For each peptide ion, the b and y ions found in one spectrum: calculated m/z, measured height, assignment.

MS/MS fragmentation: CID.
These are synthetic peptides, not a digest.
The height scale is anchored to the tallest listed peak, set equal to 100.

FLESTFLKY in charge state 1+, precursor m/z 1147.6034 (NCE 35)
390.202 37 b3
423.260 15 y3
477.234 14 b4
570.329 37 y4
578.282 92 b5
671.376 26 y5
725.350 71 b6
758.408 72 y6
838.435 100 b7
887.451 34 y7
966.529 73 b8
1000.535 5 y8

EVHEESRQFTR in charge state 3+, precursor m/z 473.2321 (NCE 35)
175.119 4 y1
212.121 1 y3(2+)
229.118 1 b2
276.150 1 y4(2+)
276.167 1 y2
354.201 1 y5(2+)
356.151 1 b6(2+)
366.177 3 b3
397.717 100 y6(2+)
423.235 2 y3
462.238 26 y7(2+)
495.220 1 b4
498.231 1 b8(2+)
526.760 61 y8(2+)
551.294 3 y4
571.765 1 b9(2+)
595.289 30 y9(2+)
622.289 2 b10(2+)
624.262 4 b5
644.823 1 y10(2+)
707.395 1 y5
711.294 1 b6
794.427 1 y6
867.396 1 b7

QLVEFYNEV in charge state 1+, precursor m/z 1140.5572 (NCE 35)
341.218 2 b3
361.172 3 y3
470.261 8 b4
524.235 10 y4
617.329 24 b5
671.304 26 y5
780.393 40 b6
800.346 29 y6
894.436 26 b7
899.415 17 y7
1012.499 2 y8
1023.478 100 b8

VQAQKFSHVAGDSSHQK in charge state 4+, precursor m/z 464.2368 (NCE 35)
138.082 1 y3(3+)
138.089 1 y2(2+)
147.113 1 y1
167.092 1 y4(3+)
206.619 1 y3(2+)
228.134 11 b2
234.445 1 y6(3+)
250.135 1 y4(2+)
253.452 1 y7(3+)
275.171 3 y2
277.131 1 y8(3+)
278.166 1 b5(2+)
293.651 21 y5(2+)
299.171 2 b3
309.500 1 b8(3+)
310.154 1 y9(3+)
351.164 1 y6(2+)
355.841 3 y10(3+)
366.201 1 b10(3+)
379.675 2 y7(2+)
384.851 1 y11(3+)
385.209 1 b11(3+)
395.216 1 b7(2+)
412.230 4 y3
415.194 8 y8(2+)
423.551 2 b12(3+)
427.230 1 b4
433.874 3 y12(3+)
463.746 1 b8(2+)
464.728 1 y9(2+)
476.572 2 y13(3+)
481.572 1 b14(3+)
499.262 4 y4
519.259 2 y14(3+)
527.259 3 b15(3+)
533.257 4 y10(2+)
542.938 100 y15(3+)
548.799 1 b10(2+)
555.325 1 b5
569.945 5 b16(3+)
576.773 6 y11(2+)
586.294 16 y5
634.823 24 b12(2+)
650.307 5 y12(2+)
678.339 2 b13(2+)
701.321 2 y6
702.393 1 b6
714.355 9 y13(2+)
721.855 1 b14(2+)
758.343 6 y7
778.384 1 y14(2+)
789.425 1 b7
790.384 1 b15(2+)
829.380 7 y8
926.484 1 b8
928.448 1 y9
1025.553 1 b9
1065.507 1 y10
1152.539 1 y11
1153.611 1 b11

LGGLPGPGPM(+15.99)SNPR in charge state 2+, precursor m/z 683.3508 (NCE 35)
228.134 3 b3
272.172 1 y2
341.218 3 b4
386.215 1 y3
387.682 1 y7(2+)
436.208 5 y8(2+)
438.271 1 b5
464.719 1 y9(2+)
473.247 1 y4
495.293 2 b6
513.245 100 y10(2+)
569.787 2 y11(2+)
592.345 1 b7
598.298 1 y12(2+)
620.282 1 y5
626.809 1 y13(2+)
649.367 1 b8
717.335 2 y6
746.420 1 b9
774.356 1 y7
871.409 6 y8
893.455 1 b10
928.431 3 y9
980.487 1 b11
1025.483 28 y10
1094.530 2 b12
1138.567 1 y11
1191.583 1 b13

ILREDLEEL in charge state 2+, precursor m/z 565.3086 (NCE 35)
227.175 1 b2
261.145 6 y2
314.177 2 b5(2+)
383.277 7 b3
390.187 7 y3
435.240 8 b7(2+)
452.225 20 y7(2+)
499.761 100 b8(2+)
503.271 9 y4
508.767 32 y8(2+)
618.298 1 y5
627.346 2 b5
740.430 10 b6
747.341 8 y6
869.473 37 b7
903.442 6 y7
998.515 19 b8
1016.526 1 y8

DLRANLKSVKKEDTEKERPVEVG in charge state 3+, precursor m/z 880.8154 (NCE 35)
304.150 1 y3
342.195 6 b6(2+)
385.219 7 b3
393.211 4 y7(2+)
403.219 5 y4
406.243 3 b7(2+)
456.257 8 b4
457.259 3 y8(2+)
499.293 5 b9(2+)
500.271 12 y5
563.341 13 b10(2+)
570.299 12 b5
572.304 3 y10(2+)
627.388 20 b11(2+)
656.373 37 y6
683.383 31 b6
691.909 29 b12(2+)
694.339 23 y12(2+)
749.423 66 b13(2+)
758.386 60 y13(2+)
785.415 37 y7
799.947 20 b14(2+)
811.478 32 b7
864.468 46 b15(2+)
871.968 100 y15(2+)
898.510 1 b8
913.510 29 y8
915.484 12 y16(2+)
928.515 21 b16(2+)
979.531 7 y17(2+)
993.037 18 b17(2+)
997.579 12 b9
1036.073 2 y18(2+)
1042.553 16 y9
1071.087 13 b18(2+)
1093.095 8 y19(2+)
1119.614 2 b19(2+)
1125.674 21 b10
1128.613 12 y20(2+)
1143.600 42 y10
1206.664 2 y21(2+)
1233.669 10 b21(2+)
1253.769 1 b11
1258.627 24 y11
1283.203 1 b22(2+)
1382.811 2 b12
1387.670 68 y12
1497.838 4 b13
1515.765 11 y13
1598.886 1 b14
1643.860 1 y14
1727.929 1 b15

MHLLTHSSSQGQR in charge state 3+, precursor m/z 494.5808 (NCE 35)
152.092 1 y2(2+)
175.119 4 y1
248.141 2 b4(2+)
269.107 38 b2
288.148 1 y5(2+)
303.178 1 y2
360.199 3 y3
367.194 4 b6(2+)
375.180 3 y7(2+)
382.191 12 b3
410.710 11 b7(2+)
443.710 8 y8(2+)
454.226 2 b8(2+)
488.258 91 y4
550.776 20 y10(2+)
561.772 4 b10(2+)
575.290 6 y5
590.282 3 b11(2+)
596.323 1 b5
607.318 100 y11(2+)
654.312 2 b12(2+)
662.322 7 y6
675.847 30 y12(2+)
733.381 3 b6
749.354 11 y7
820.413 1 b7
907.445 1 b8
987.460 1 y9
1100.544 1 y10

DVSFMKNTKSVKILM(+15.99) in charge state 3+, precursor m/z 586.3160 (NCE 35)
166.053 1 y1
215.103 6 b2
279.137 2 y2
302.135 2 b3
310.196 1 y5(2+)
353.712 1 y6(2+)
392.221 1 y3
417.760 1 y7(2+)
449.203 1 b4
462.218 1 b8(2+)
468.283 1 y8(2+)
520.316 4 y4
525.305 4 y9(2+)
580.244 1 b5
589.352 1 y10(2+)
619.316 4 b11(2+)
619.385 4 y5
654.873 16 y11(2+)
683.363 2 b12(2+)
706.417 19 y6
708.339 2 b6
728.407 18 y12(2+)
739.905 13 b13(2+)
771.923 100 y13(2+)
796.447 14 b14(2+)
821.457 1 y14(2+)
822.381 2 b7
834.512 2 y7
923.429 2 b8
935.559 1 y8
1049.602 2 y9
1051.524 1 b9
1138.556 1 b10
1177.697 1 y10
1237.625 1 b11
1365.719 1 b12

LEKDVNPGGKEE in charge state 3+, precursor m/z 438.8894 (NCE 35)
148.060 1 y1
186.118 1 b3(2+)
243.134 6 b2
260.124 1 y5(2+)
277.103 1 y2
293.166 1 b5(2+)
308.650 100 y6(2+)
350.187 12 b6(2+)
365.672 3 y7(2+)
371.229 1 b3
398.714 5 b7(2+)
405.198 1 y3
415.206 1 y8(2+)
427.224 7 b8(2+)
455.735 1 b9(2+)
462.219 7 y4
486.256 1 b4
519.241 11 y5
536.767 18 y10(2+)
584.304 4 b11(2+)
585.324 5 b5
601.288 9 y11(2+)
616.294 35 y6
699.367 18 b6
730.337 1 y7
796.420 1 b7
829.405 1 y8
853.441 1 b8
910.463 1 b9
944.432 1 y9
1038.558 1 b10

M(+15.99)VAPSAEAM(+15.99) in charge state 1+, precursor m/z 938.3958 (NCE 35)
318.148 2 b3
366.133 1 y3
415.201 1 b4
437.170 3 y4
502.233 1 b5
524.202 1 y5
573.270 7 b6
621.255 100 y6
692.292 37 y7
702.313 23 b7
773.350 25 b8
791.360 1 y8

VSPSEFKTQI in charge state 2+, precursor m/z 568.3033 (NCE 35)
187.108 1 b2
260.160 1 y2
284.160 1 b3
361.208 1 y3
371.193 1 b4
383.211 1 y6(2+)
475.253 100 y8(2+)
489.303 1 y4
500.235 2 b5
502.756 4 b9(2+)
518.769 4 y9(2+)
636.372 5 y5
647.304 1 b6
765.414 1 y6
775.398 1 b7
852.446 1 y7
876.446 1 b8
949.499 4 y8
1004.505 1 b9
1036.531 1 y9

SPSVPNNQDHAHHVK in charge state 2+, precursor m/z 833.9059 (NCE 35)
371.193 6 b4
520.299 17 y4
591.336 14 y5
648.813 55 y11(2+)
728.395 21 y6
741.863 39 y13(2+)
760.853 28 b14(2+)
790.390 4 y14(2+)
939.417 7 b9
1076.476 10 b10
1147.513 6 b11
1284.572 16 b12
1296.619 100 y11